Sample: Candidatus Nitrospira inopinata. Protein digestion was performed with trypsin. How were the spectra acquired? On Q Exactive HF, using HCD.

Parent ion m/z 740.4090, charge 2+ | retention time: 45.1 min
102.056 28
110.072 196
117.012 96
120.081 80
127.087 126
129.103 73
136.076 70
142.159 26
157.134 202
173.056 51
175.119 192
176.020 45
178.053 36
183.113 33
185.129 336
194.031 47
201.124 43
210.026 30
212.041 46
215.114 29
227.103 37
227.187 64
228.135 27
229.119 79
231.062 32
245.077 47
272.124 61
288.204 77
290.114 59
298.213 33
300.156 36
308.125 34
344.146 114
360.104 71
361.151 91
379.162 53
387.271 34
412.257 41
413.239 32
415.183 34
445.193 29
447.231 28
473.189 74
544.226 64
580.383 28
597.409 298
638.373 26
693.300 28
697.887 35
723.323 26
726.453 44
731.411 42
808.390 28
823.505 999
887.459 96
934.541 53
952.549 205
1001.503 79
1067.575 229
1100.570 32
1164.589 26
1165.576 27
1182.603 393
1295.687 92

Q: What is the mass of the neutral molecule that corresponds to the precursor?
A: 1478.803 Da, calculated as (m/z − 1.00728) × 2.

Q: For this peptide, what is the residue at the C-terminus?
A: R (arginine).

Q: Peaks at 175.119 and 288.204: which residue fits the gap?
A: The gap is 113.085, which matches leucine or isoleucine (L/I), residue mass 113.084.

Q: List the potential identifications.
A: LAIDDEPEPLVIR
Certainty: 0.99
Other possibilities: none found

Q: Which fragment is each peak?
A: {"y1": 175.119, "y2": 288.204, "y3": 387.271, "y5": 597.409, "y6": 726.453, "y7": 823.505, "y7(2+)": 412.257, "y8": 952.549, "y9": 1067.575, "y10": 1182.603, "y11": 1295.687, "b2": 185.129, "b3": 298.213, "b4": 413.239, "y5-NH3": 580.383, "y8-H2O": 934.541, "y10-H2O": 1164.589, "y10-NH3": 1165.576, "a2": 157.134, "internal ID-CO": 201.124, "internal EP": 227.103, "internal ID": 229.119, "internal DD": 231.062, "internal DE": 245.077, "internal AID": 300.156, "internal IDD": 344.146, "internal DDE": 360.104, "internal AIDD": 415.183, "internal IDDE": 473.189, "immonium E": 102.056}

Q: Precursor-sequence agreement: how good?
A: m/z (calc) = 740.4063; error = +3.6 ppm.